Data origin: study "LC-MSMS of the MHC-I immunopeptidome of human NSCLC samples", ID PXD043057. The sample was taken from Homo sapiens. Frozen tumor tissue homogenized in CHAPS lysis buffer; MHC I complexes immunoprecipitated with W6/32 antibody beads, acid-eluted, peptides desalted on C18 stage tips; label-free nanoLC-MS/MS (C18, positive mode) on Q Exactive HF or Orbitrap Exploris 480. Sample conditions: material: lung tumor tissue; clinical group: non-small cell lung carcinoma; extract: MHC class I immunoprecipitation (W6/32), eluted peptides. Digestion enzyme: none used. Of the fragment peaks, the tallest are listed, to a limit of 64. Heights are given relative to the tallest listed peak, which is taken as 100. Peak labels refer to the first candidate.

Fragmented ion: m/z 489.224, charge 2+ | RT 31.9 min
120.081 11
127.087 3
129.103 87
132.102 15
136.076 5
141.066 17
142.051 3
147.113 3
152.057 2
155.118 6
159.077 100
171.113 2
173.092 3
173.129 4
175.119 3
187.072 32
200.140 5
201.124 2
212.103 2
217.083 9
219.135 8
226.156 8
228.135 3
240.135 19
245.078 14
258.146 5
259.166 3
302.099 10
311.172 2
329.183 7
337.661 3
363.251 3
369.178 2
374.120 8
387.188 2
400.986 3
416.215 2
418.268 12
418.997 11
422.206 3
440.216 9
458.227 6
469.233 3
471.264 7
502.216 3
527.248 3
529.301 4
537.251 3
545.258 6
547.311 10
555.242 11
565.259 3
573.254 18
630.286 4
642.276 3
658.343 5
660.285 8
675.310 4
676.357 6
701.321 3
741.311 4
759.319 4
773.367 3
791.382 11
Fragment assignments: 132.102 -> y(1) +L, 219.135 -> y(2) +S, 418.268 -> y(4) +KA, 547.311 -> y(5) +E, 676.357 -> y(6) +E, 791.382 -> y(7) +D, 187.072 -> b(2) +DA, 302.099 -> b(3) +D, 759.319 -> b(7), 201.124 -> y(2)-H2O, 529.301 -> y(5)-H2O, 658.343 -> y(6)-H2O, 773.367 -> y(7)-H2O, 387.188 -> y(7)-H2O^2, 741.311 -> b(7)-H2O, 159.077 -> a(2), 311.172 -> int. EKA-H2O, 329.183 -> int. EKA, 374.120 -> int. DEE, 416.215 -> int. EKAS, 458.227 -> int. EEKA, 502.216 -> int. DEEK
Top hit: DADEEKASL
Chance of being right: 0.99
Formula: C39H64N10O19; Calculated mass: 976.4349 Da; Matched intensity: 44%; Protein: CAP-Gly domain-containing linker protein 1 (CLIP1, P30622); Residues: 1223-1231; Neutral mass: 976.433 Da